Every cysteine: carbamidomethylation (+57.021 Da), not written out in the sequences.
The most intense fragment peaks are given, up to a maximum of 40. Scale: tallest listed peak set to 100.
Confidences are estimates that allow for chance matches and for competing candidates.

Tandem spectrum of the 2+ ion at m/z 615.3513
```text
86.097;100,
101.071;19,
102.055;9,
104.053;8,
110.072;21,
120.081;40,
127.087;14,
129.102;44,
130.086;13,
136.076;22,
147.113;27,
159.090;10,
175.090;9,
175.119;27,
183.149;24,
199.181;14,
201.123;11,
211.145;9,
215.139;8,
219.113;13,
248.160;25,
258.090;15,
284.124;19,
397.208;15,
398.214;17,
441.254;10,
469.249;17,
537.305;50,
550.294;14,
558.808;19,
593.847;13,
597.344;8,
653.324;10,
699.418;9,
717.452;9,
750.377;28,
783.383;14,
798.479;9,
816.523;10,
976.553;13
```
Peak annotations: no ion series assigned
Ranked matches: no reliable match

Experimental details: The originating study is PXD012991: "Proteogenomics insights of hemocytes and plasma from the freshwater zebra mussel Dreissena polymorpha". Source species: Dreissena polymorpha. The proteins underwent trypsin digestion. What were the spectra measured on? Q Exactive.